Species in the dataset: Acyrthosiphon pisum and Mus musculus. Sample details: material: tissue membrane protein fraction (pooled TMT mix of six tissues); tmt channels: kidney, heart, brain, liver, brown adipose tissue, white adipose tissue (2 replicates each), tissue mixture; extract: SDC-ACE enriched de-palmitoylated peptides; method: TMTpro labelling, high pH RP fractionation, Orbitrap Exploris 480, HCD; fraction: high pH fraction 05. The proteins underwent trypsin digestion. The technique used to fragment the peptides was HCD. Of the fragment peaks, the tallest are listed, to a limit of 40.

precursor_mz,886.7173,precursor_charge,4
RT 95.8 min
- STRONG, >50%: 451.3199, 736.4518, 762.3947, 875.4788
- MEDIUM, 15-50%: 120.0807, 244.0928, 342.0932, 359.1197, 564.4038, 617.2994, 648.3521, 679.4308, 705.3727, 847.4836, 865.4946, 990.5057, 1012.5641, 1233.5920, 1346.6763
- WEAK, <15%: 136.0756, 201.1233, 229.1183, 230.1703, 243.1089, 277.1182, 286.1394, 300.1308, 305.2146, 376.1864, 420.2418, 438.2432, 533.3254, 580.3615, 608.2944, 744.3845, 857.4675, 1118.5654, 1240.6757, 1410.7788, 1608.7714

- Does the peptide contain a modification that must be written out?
  Yes, this peptide has a TMTpro tag on the N-terminus and a TMTpro tag on K27.

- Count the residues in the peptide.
  Its length is 27 residues.

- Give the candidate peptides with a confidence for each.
  [TMTpro]-DIDGGIDQDIFDINQGLGLDLFEGDIK[TMTpro]
Posterior probability: 99%

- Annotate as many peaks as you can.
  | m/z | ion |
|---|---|
| 451.3199 | y1 |
| 564.4038 | y2 |
| 679.4308 | y3 |
| 736.4518 | y4 |
| 865.4946 | y5 |
| 1012.5641 | y6 |
| 1240.6757 | y8 |
| 1410.7788 | y10 |
| 420.2418 | b1 |
| 533.3254 | b2 |
| 648.3521 | b3 |
| 705.3727 | b4 |
| 762.3947 | b5 |
| 875.4788 | b6 |
| 990.5057 | b7 |
| 1118.5654 | b8 |
| 1233.5920 | b9 |
| 1346.6763 | b10 |
| 1608.7714 | b12 |
| 847.4836 | y5-H2O |
| 744.3845 | b5-H2O |
| 857.4675 | b6-H2O |
| 201.1233 | internal ID-CO |
| 229.1183 | internal ID |
| 243.1089 | internal NQ |
| 244.0928 | internal DQ |
| 277.1182 | internal FE |
| 286.1394 | internal IDG |
| 300.1308 | internal NQG |
| 359.1197 | internal DQD |
| 376.1864 | internal DIF |
| 120.0807 | imm. F |
| 305.2146 | intact tag |

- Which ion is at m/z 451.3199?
  m/z 451.3199 is due to y1, that is, the last residue (K), charge 1+.

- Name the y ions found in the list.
  y1, y2, y3, y4, y5, y6, y8 and y10.

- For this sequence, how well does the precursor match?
  Using the theoretical m/z of 886.7142, one obtains an error of +3.5 ppm.